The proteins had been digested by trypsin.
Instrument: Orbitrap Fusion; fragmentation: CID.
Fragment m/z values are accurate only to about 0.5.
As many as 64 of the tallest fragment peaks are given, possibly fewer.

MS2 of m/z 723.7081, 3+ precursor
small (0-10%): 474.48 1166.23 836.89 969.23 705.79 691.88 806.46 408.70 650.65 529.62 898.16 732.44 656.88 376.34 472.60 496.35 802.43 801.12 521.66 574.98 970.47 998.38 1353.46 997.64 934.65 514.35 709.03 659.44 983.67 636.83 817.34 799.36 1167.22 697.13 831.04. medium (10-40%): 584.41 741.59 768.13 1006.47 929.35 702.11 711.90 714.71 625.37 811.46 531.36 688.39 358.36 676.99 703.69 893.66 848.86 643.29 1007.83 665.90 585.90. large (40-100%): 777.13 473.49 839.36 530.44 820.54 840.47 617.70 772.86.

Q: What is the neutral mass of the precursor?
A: 2168.102 Da, found by subtracting 1.00728 from the m/z and multiplying the difference by 3.

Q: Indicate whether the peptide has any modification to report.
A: Yes; a TMT 6/10/11-plex tag on the N-terminus and a TMT 6/10/11-plex tag on K17.

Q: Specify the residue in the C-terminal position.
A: Lysine, written K.

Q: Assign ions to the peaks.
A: y1 = 376.34, y2 = 473.49, y3 = 530.44, y5 = 688.39, y11^2 = 665.90, b3 = 584.41, b6 = 839.36, b11^2 = 676.99, b12^2 = 741.59, b13^2 = 777.13, b14^2 = 820.54, b9-18^2 = 574.98, b12-18^2 = 732.44, b13-18^2 = 768.13, b1 or y1-18 = 358.36, y10^2 or y4 = 617.70, b14-18^2 or a6 = 811.46, b15^2 or y15-18^2 = 848.86, y2 isotope = 474.48, y3 isotope = 531.36

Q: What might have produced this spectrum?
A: [TMT6plex]-QPEPSAPTEGEEASGPK[TMT6plex]
Certainty: 99%
Not ruled out: n/a

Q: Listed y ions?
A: y1, y2, y3, y5 and y11.